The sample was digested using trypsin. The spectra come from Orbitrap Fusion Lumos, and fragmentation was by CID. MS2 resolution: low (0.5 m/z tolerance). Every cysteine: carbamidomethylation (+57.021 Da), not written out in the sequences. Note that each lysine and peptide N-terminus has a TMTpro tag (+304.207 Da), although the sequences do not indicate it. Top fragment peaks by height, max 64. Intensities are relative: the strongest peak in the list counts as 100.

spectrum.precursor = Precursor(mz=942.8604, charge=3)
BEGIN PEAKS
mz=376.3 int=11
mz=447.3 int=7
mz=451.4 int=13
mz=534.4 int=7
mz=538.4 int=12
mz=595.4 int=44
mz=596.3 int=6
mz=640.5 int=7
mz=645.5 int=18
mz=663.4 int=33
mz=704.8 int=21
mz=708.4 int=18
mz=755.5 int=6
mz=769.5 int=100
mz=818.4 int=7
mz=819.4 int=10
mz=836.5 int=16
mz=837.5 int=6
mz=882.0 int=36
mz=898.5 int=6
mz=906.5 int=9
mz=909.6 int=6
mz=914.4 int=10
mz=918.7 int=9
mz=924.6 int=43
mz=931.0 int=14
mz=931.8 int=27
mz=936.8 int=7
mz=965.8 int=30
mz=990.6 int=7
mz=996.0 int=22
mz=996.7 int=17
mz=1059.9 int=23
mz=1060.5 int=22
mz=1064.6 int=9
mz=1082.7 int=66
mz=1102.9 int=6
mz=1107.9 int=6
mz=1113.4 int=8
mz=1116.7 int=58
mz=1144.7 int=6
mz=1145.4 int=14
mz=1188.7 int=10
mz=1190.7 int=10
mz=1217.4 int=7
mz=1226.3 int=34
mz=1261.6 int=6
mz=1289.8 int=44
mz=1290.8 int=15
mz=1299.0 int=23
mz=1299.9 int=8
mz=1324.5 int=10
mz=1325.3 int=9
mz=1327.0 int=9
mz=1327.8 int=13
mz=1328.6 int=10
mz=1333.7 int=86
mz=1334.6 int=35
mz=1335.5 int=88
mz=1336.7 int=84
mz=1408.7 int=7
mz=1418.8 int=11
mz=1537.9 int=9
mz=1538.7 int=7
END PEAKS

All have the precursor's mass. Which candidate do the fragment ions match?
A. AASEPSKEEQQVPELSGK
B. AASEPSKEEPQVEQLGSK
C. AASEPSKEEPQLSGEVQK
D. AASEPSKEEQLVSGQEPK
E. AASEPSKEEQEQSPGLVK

Answer: B
b and y ions that find a matching peak: 24 for A, 31 for B, 21 for C, 18 for D and 18 for E.

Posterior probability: 99%
Labelled peaks: {"451.4": "y1", "538.4": "y2", "595.4": "y3", "708.4": "y4", "836.5": "y5", "965.8": "y6", "1064.6": "y7", "1289.8": "y9", "1418.8": "y10", "990.6": "y12++", "1082.7": "y14++", "1190.7": "y16++", "1226.3": "y17++", "376.3": "b1", "447.3": "b2", "534.4": "b3", "663.4": "b4", "640.5": "b7++", "1408.7": "b8", "704.8": "b8++", "1537.9": "b9", "769.5": "b9++", "882.0": "b11++", "931.8": "b12++", "996.0": "b13++", "1060.5": "b14++", "1116.7": "b15++", "1145.4": "b16++", "1188.7": "b17++", "1217.4": "y17-H2O++", "645.5": "y9++ or b4-H2O", "819.4": "a6 or y5-NH3", "596.3": "y3 M+1", "837.5": "y5 M+1", "1290.8": "y9 M+1", "1538.7": "b9 M+1"}